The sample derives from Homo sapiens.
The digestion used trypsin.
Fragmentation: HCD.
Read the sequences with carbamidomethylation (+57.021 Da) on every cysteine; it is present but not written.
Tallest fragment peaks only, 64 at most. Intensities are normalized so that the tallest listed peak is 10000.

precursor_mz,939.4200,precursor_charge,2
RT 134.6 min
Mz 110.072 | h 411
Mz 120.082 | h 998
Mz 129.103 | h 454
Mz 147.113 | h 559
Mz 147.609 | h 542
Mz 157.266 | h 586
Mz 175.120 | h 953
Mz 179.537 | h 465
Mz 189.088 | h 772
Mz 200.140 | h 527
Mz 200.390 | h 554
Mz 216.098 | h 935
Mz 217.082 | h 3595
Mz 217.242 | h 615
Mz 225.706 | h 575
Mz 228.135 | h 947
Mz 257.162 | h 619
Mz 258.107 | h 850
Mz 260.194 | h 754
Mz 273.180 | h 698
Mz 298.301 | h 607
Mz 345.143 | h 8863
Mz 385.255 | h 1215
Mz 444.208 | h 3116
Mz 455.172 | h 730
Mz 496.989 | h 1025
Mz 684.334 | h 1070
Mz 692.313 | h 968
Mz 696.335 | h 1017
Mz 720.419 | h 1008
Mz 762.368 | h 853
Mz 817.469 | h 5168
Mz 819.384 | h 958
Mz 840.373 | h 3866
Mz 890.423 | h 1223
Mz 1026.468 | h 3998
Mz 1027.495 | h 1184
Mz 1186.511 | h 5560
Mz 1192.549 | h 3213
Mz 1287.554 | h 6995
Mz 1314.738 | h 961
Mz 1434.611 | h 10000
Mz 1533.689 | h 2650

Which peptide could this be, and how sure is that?
SEQVFTCSVCQETFR
Match confidence: highly likely, 90%

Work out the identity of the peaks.
imm. F (120.082); y1 (175.120); a2 (189.088); internal QV-CO (200.140); b2 (217.082); internal QV (228.135); b3 (345.143); b4 (444.208); y6 (840.373); y8 (1026.468); y9 (1186.511); y10 (1287.554); y11 (1434.611); y12 (1533.689)

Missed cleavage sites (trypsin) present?
No missed cleavages.

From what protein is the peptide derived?
Zinc finger and BTB domain-containing protein 48 (ZBTB48, P10074), residues 346 to 360.